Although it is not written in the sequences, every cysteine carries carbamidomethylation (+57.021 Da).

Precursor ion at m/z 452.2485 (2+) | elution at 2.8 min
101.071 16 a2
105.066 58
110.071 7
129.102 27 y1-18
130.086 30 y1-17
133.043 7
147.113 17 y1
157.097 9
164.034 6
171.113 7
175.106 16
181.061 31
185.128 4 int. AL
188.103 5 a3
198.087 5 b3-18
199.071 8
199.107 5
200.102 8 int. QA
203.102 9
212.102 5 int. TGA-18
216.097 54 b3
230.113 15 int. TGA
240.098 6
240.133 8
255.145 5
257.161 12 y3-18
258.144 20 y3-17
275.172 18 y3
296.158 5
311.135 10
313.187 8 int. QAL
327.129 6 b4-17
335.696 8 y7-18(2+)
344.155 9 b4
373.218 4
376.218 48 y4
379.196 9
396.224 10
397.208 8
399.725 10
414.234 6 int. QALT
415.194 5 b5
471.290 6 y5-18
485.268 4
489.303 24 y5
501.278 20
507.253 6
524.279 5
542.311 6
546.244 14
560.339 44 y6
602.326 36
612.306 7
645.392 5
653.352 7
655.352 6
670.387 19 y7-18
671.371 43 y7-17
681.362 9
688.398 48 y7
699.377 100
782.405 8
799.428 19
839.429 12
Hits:
  AGSQALTGAK: firm
PTMs: none
Monoisotopic mass: 902.4821 Da
Matched intensity: 50%
Cleavages seen: 6 of 9
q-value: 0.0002
Order not shown by the fragments: A1-S3, G8-A9

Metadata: Deep-scale proteomes of cell line models used in SARS-CoV-2 research (Calu-3, Caco-2, ACE2-transfected A549, Vero E6) and proteome changes upon viral infection of Vero E6 cells, reanalysed here. Proteins were cut into peptides with trypsin. Measurements were performed with Orbitrap Fusion Lumos as the instrument.